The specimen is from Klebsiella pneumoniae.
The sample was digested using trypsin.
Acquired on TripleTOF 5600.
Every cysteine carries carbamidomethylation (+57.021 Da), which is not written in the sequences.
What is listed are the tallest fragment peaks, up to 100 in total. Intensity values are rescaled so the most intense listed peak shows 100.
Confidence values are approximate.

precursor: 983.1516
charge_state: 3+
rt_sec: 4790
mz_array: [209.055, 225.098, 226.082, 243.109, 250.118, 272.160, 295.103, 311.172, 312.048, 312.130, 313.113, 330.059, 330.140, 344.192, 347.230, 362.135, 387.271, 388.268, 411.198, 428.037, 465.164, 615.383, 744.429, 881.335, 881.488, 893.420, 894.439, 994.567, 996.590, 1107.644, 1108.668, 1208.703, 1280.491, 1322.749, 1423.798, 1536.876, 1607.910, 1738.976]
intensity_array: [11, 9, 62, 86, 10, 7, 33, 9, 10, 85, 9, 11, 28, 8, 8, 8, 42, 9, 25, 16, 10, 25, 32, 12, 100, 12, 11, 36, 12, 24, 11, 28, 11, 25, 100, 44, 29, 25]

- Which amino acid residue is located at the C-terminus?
  R, arginine.

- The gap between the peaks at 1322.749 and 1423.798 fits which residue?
  Gap 101.049: threonine (T), residue mass 101.048.

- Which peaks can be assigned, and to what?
  387.27: y3 +VLR, 615.38: y5 +LD, 744.43: y6 +E, 881.49: y7 +H, 994.57: y8 +I, 1107.64: y9 +L, 1208.70: y10 +T, 1322.75: y11 +N, 1423.80: y12 +T, 1536.88: y13 +I, 1607.91: y14 +A, 1738.98: y15 +M, 243.11: b2 +NQ, 330.14: b3 +S, 225.10: b2-H2O, 226.08: b2-NH3, 312.13: b3-H2O, 313.11: b3-NH3, 411.20: b4-H2O

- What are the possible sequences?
  NQSVGENYTTDMAITNTLIHELDVLR (firm)